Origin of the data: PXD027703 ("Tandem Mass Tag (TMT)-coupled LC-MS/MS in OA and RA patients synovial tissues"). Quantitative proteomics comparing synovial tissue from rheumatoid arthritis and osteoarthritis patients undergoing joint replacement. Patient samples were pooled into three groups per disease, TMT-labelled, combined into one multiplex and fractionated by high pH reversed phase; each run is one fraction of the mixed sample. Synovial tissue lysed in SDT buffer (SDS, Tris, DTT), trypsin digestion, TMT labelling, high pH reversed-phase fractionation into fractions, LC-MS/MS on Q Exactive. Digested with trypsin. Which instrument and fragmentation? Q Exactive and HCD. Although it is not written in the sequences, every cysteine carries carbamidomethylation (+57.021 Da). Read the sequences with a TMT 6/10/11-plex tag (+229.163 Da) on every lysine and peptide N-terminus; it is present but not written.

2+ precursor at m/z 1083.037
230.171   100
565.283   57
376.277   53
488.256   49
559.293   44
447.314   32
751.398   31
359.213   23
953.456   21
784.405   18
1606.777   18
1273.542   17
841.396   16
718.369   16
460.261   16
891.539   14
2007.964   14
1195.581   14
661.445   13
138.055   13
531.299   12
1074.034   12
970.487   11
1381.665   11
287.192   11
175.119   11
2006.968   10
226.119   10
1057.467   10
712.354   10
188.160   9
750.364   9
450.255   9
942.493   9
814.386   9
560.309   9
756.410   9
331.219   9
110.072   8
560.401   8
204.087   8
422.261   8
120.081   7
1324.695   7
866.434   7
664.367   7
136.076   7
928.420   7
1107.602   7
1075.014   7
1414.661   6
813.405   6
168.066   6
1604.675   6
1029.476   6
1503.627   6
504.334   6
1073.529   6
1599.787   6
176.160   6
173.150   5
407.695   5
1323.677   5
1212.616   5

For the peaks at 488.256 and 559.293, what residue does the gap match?
The gap is 71.037, which matches alanine (A), residue mass 71.037.

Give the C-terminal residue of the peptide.
Lysine, symbol K.

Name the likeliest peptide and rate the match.
EEAPQWLESDSCQK
Reliability: 99%
Close rivals: none

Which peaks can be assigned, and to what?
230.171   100 whole tag
565.283   57 n/a
376.277   53 y1
488.256   49 b2
559.293   44 b3
447.314   32 n/a
751.398   31 y4
359.213   23 b1
953.456   21 y6
784.405   18 b5
1606.777   18 y11
1273.542   17 n/a
841.396   16 n/a
718.369   16 n/a
460.261   16 a2
891.539   14 n/a
2007.964   14 n/a
1195.581   14 y8
661.445   13 n/a
138.055   13 n/a
531.299   12 a3
1074.034   12 prec-18(2+)
970.487   11 b6
1381.665   11 y9
287.192   11 n/a
175.119   11 n/a
2006.968   10 n/a
226.119   10 PQ internal
1057.467   10 n/a
712.354   10 n/a
188.160   9 n/a
750.364   9 n/a
450.255   9 n/a
942.493   9 a6
814.386   9 n/a
560.309   9 n/a
756.410   9 a5
331.219   9 a1
110.072   8 n/a
560.401   8 n/a
204.087   8 n/a
422.261   8 n/a
120.081   7 n/a
1324.695   7 n/a
866.434   7 y5
664.367   7 y3
136.076   7 n/a
928.420   7 n/a
1107.602   7 n/a
1075.014   7 n/a
1414.661   6 b10
813.405   6 n/a
168.066   6 n/a
1604.675   6 n/a
1029.476   6 n/a
1503.627   6 n/a
504.334   6 y2
1073.529   6 n/a
1599.787   6 n/a
176.160   6 n/a
173.150   5 n/a
407.695   5 n/a
1323.677   5 n/a
1212.616   5 b8